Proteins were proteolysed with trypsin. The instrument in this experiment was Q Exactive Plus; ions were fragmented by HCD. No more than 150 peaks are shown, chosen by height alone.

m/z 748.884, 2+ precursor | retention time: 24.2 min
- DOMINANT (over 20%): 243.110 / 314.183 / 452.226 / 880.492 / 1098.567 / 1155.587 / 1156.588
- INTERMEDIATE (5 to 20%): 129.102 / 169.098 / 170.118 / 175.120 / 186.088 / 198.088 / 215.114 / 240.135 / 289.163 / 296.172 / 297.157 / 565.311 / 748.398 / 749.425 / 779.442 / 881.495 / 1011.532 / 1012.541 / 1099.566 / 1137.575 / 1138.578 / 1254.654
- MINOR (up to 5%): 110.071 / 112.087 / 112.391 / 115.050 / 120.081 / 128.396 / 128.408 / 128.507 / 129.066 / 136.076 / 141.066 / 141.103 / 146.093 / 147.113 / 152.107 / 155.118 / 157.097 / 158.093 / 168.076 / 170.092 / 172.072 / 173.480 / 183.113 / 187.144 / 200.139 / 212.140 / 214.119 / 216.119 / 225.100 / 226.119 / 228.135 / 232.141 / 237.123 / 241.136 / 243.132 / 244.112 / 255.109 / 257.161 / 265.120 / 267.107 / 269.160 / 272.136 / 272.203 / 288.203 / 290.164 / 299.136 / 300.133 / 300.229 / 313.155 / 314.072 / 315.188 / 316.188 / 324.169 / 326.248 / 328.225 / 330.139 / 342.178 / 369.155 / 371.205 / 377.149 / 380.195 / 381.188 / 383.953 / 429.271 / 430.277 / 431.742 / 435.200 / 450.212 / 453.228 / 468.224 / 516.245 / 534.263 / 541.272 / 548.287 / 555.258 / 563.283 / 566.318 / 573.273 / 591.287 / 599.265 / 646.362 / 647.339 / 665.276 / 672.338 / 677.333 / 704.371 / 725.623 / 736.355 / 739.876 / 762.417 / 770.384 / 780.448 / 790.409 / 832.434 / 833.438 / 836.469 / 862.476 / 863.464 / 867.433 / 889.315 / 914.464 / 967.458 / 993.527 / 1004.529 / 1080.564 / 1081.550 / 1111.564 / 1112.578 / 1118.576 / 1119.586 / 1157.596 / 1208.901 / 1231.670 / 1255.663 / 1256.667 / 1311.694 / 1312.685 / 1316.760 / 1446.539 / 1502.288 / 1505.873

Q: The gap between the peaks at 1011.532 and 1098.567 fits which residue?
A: A residue mass of 87.032, that of serine (S), matches the observed gap of 87.035.

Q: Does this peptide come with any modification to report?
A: Yes, report hydroxyisobutyrylation on K10.

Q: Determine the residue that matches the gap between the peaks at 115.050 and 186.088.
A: The match is alanine (A): gap 71.038, residue mass 71.037.

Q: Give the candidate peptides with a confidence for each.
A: GGAGVGSMTK(+86.04)IYGGR
Posterior probability: 0.90

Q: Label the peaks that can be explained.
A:
m/z 175.120: y_1 +R
m/z 232.141: y_2 +G
m/z 289.163: y_3 +G
m/z 452.226: y_4 +Y
m/z 565.311: y_5 +I
m/z 779.442: y_6 +K(+86.04)
m/z 880.492: y_7 +T
m/z 1011.532: y_8 +M
m/z 1098.567: y_9 +S
m/z 1155.587: y_10 +G
m/z 1254.654: y_11 +V
m/z 115.050: b_2 +GG
m/z 186.088: b_3 +A
m/z 243.110: b_4 +G
m/z 342.178: b_5 +V
m/z 215.114: y_2-NH3
m/z 272.136: y_3-NH3
m/z 435.200: y_4-NH3
m/z 548.287: y_5-NH3
m/z 762.417: y_6-NH3
m/z 862.476: y_7-H2O
m/z 863.464: y_7-NH3
m/z 431.742: y_7-H2O^2+
m/z 993.527: y_8-H2O
m/z 541.272: y_9-NH3^2+
m/z 1137.575: y_10-H2O
m/z 647.339: y_12-H2O^2+
m/z 168.076: b_3-H2O
m/z 225.100: b_4-H2O
m/z 324.169: b_5-H2O
m/z 381.188: b_6-H2O
m/z 468.224: b_7-H2O
m/z 599.265: b_8-H2O
m/z 158.093: a_3
m/z 314.183: a_5
m/z 739.876: precursor-H2O^2+
m/z 129.066: internal GA
m/z 129.102: internal GV-CO
m/z 157.097: internal GV
m/z 214.119: internal GVG
m/z 228.135: internal AGV
m/z 300.229: internal K(+86.04)I-CO
m/z 316.188: internal TK(+86.04)
m/z 328.225: internal K(+86.04)I
m/z 377.149: internal GSMT
m/z 429.271: internal TK(+86.04)I
m/z 534.263: internal SMTK(+86.04)
m/z 112.087: imm R-NH3
m/z 136.076: imm Y
m/z 216.119: y_2-NH3 13C
m/z 244.112: b_4 13C
m/z 290.164: y_3 13C
m/z 315.188: a_5 13C
m/z 430.277: internal TK(+86.04)I 13C
m/z 453.228: y_4 13C
m/z 566.318: y_5 13C
m/z 780.448: y_6 13C
m/z 881.495: y_7 13C
m/z 1012.541: y_8 13C
m/z 1099.566: y_9 13C
m/z 1138.578: y_10-H2O 13C
m/z 1156.588: y_10 13C
m/z 1157.596: y_10 13C2
m/z 1255.663: y_11 13C
m/z 1256.667: y_11 13C2

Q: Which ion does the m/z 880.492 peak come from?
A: Peak m/z 880.492 -> y_7: the last 7 residues (TKIYGGR), charge 1+.

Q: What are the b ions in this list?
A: b2, b3, b4 and b5.